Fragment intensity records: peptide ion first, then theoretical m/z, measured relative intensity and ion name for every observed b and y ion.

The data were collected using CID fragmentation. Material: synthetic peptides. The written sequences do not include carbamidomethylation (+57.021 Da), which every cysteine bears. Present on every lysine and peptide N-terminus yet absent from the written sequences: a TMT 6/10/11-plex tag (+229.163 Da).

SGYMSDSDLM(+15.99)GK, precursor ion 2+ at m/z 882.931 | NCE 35
(433.297 17) = y2
(537.287 17) = b3
(870.386 83) = b6
(895.476 50) = y6
(1072.445 100) = b8

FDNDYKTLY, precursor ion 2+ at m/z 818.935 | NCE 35
(377.239 9) = b1
(492.266 53) = b2
(606.308 7) = b3
(621.332 27) = b6²⁺
(630.819 3) = y8²⁺
(671.856 34) = b7²⁺
(721.335 100) = b4
(728.398 63) = b8²⁺
(753.471 11) = y4
(884.399 7) = b5
(916.534 87) = y5
(1031.561 6) = y6
(1145.604 43) = y7
(1241.657 1) = b6
(1260.631 13) = y8

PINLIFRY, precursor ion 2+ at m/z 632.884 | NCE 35
(440.307 13) = b2
(469.777 13) = y7²⁺
(485.251 7) = y3
(542.347 100) = b7²⁺
(554.350 27) = b3
(598.335 20) = y4
(667.434 33) = b4
(780.518 47) = b5
(825.462 13) = y6
(927.586 13) = b6

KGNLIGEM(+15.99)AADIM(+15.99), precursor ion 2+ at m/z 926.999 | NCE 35
(465.201 1) = y4
(536.238 1) = y5
(585.866 5) = b7²⁺
(587.428 3) = b1
(659.384 6) = b8²⁺
(683.274 2) = y6
(694.902 9) = b9²⁺
(730.421 22) = b10²⁺
(758.492 2) = b3
(787.934 100) = b11²⁺
(812.316 23) = y7
(844.476 70) = b12²⁺
(869.338 3) = y8
(871.577 5) = b4
(982.422 1) = y9
(984.661 17) = b5
(1041.682 2) = b6
(1170.725 7) = b7
(1266.570 1) = y12
(1317.760 3) = b8
(1388.797 3) = b9
(1459.834 4) = b10
(1574.861 4) = b11

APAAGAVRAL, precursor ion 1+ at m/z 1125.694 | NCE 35
(359.240 2) = y3
(398.260 2) = b2
(458.309 3) = y4
(469.297 20) = b3
(529.346 3) = y5
(540.334 26) = b4
(586.367 16) = y6
(597.356 26) = b5
(657.404 9) = y7
(668.393 68) = b6
(728.441 4) = y8
(767.461 63) = b7
(825.494 47) = y9
(923.562 100) = b8
(994.600 55) = b9

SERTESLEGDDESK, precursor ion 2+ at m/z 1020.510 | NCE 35
(317.202 1) = b1
(376.276 11) = y1
(446.245 6) = b2
(463.308 34) = y2
(561.280 2) = y8²⁺
(581.301 3) = b8²⁺
(592.350 78) = y3
(602.346 5) = b3
(667.325 6) = b10²⁺
(669.317 1) = y10²⁺
(703.394 3) = b4
(707.377 99) = y4
(724.839 14) = b11²⁺
(789.360 9) = b12²⁺
(797.892 38) = y12²⁺
(822.404 6) = y5
(832.436 38) = b5
(862.413 6) = y13²⁺
(879.426 59) = y6
(919.468 5) = b6
(1008.468 3) = y7
(1032.552 7) = b7
(1121.552 6) = y8
(1161.595 57) = b8
(1208.584 34) = y9
(1218.616 6) = b9
(1333.643 100) = b10
(1337.627 5) = y10
(1438.675 9) = y11
(1448.670 80) = b11
(1577.713 13) = b12
(1594.776 3) = y12
(1664.745 3) = b13

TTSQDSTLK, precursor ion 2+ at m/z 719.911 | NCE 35
(331.218 8) = b1
(376.276 31) = y1
(432.266 7) = b2
(460.766 1) = y6²⁺
(489.360 16) = y2
(504.282 4) = y7²⁺
(519.298 6) = b3
(590.407 12) = y3
(647.356 20) = b4
(677.440 100) = y4
(762.383 80) = b5
(792.466 13) = y5
(849.415 6) = b6
(920.525 6) = y6
(950.463 11) = b7
(1007.557 18) = y7
(1063.547 13) = b8
(1108.605 16) = y8

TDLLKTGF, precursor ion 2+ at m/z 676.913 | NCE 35
(331.218 10) = b1
(446.245 100) = b2
(515.339 73) = b5²⁺
(559.329 31) = b3
(565.863 39) = b6²⁺
(594.374 43) = b7²⁺
(681.413 9) = y4
(794.497 25) = y5
(907.581 82) = y6
(1022.608 21) = y7
(1029.671 2) = b5